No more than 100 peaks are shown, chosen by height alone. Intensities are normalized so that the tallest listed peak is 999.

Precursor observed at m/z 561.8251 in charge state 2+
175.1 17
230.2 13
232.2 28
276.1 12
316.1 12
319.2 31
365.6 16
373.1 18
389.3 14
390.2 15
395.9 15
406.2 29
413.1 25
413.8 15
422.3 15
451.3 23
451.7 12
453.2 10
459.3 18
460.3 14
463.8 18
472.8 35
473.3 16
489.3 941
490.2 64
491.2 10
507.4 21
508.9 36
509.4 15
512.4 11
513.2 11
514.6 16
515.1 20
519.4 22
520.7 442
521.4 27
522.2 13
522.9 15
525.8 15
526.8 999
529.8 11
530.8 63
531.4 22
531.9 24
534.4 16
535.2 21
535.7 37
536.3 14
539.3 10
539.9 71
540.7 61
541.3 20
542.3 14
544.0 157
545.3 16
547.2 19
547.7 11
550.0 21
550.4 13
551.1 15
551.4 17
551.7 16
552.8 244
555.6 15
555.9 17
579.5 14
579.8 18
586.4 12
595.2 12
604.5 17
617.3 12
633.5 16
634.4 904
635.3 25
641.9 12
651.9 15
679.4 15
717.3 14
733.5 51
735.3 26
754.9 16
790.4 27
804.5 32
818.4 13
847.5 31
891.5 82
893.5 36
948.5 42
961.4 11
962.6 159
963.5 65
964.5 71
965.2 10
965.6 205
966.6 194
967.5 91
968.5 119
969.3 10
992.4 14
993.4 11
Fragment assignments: 406.2 [b1], 489.3 [y5], 490.2 [y5 13C], 519.4 [b2], 552.8 [parent-H2O++], 634.4 [b3], 635.3 [b3 13C], 733.5 [b4], 790.4 [b5], 847.5 [b6], 948.5 [b7]
Best candidate: (+304.21)-TIDVGGTR
Match confidence: secure, 99%
Competing matches: none close
Modified residues: a TMTpro tag on the N-terminus
Chemical formula: C41[13C]7H84N12[15N]2O16
Calculated monoisotopic mass: 1121.6365 Da
Matched intensity: 37%
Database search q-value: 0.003
From protein: cAMP-binding proteins-catabolite gene activator and regulatory subunit of cAMP-dependent protein kinase (KY5_5379, A0A291QFU9)
Neutral mass: 1121.636 Da
Order not shown by the fragments: none

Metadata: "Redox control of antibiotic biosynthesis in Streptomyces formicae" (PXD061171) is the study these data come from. The sample originates from Streptomyces formicae. The sample: material: whole-cell biomass; medium: SFM agar; time: 5 days growth. Digestion protease: trypsin. Acquired on Orbitrap Eclipse with CID. Low-resolution MS/MS; allow 0.5 m/z on fragment masses.